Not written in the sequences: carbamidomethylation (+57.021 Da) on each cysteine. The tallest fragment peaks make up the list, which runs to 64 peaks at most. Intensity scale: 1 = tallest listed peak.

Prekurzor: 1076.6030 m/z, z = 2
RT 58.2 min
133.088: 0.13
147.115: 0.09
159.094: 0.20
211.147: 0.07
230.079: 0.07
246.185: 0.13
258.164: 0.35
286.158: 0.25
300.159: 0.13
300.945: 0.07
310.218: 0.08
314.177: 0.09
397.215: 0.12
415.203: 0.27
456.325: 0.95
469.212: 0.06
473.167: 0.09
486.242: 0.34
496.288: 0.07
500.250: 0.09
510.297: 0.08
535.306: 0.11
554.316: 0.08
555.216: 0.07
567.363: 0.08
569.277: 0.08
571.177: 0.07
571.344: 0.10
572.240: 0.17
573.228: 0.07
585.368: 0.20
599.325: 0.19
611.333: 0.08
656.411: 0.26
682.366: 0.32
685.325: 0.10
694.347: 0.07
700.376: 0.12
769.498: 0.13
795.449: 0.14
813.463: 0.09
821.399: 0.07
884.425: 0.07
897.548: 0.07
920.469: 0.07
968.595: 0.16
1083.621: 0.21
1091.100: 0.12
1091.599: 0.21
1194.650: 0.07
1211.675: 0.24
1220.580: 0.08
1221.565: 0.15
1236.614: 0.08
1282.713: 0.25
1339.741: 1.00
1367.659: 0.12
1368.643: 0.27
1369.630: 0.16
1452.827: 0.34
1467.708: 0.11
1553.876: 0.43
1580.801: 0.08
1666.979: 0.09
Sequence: WVEALTLGAQDAQIAEPIVK
Certainty: 99%
PTMs: none | Chemical formula: C98H158N24O30 | Monoisotopic mass: 2151.1576 Da | Bonds covered: 17 of 19 | Protein's organism: Brochothrix thermosphacta | Observed mass: 2151.191 Da | Order not shown by the fragments: W1-V2, P17-I18
Ions assigned:
133.088: 0.13 unknown
147.115: 0.09 y1+
159.094: 0.20 imm(W)
211.147: 0.07 internal PI
230.079: 0.07 unknown
246.185: 0.13 y2+
258.164: 0.35 a2+
286.158: 0.25 b2+
300.159: 0.13 internal VEA
300.945: 0.07 unknown
310.218: 0.08 internal PIV
314.177: 0.09 internal EAL
397.215: 0.12 unknown
415.203: 0.27 b3+
456.325: 0.95 y4+
469.212: 0.06 unknown
473.167: 0.09 unknown
486.242: 0.34 b4+
496.288: 0.07 unknown
500.250: 0.09 unknown
510.297: 0.08 unknown
535.306: 0.11 unknown
554.316: 0.08 unknown
555.216: 0.07 unknown
567.363: 0.08 y5-H2O+
569.277: 0.08 unknown
571.177: 0.07 unknown
571.344: 0.10 unknown
572.240: 0.17 unknown
573.228: 0.07 unknown
585.368: 0.20 y5+
599.325: 0.19 b5+
611.333: 0.08 unknown
656.411: 0.26 y6+
682.366: 0.32 b6-H2O+
685.325: 0.10 unknown
694.347: 0.07 unknown
700.376: 0.12 b6+
769.498: 0.13 y7+
795.449: 0.14 b7-H2O+
813.463: 0.09 b7+
821.399: 0.07 unknown
884.425: 0.07 unknown
897.548: 0.07 y8+
920.469: 0.07 unknown
968.595: 0.16 y9+
1083.621: 0.21 y10+
1091.100: 0.12 unknown
1091.599: 0.21 unknown
1194.650: 0.07 y11-NH3+
1211.675: 0.24 y11+
1220.580: 0.08 unknown
1221.565: 0.15 unknown
1236.614: 0.08 unknown
1282.713: 0.25 y12+
1339.741: 1.00 y13+
1367.659: 0.12 unknown
1368.643: 0.27 unknown
1369.630: 0.16 unknown
1452.827: 0.34 y14+
1467.708: 0.11 unknown
1553.876: 0.43 y15+
1580.801: 0.08 unknown
1666.979: 0.09 unknown

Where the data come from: Sample details: material: bacterial cells; medium: meat simulation medium; time: exponential growth phase. Cleaved with trypsin. The peptide ions were fragmented by HCD; the mass spectrometer was Q Exactive HF-X.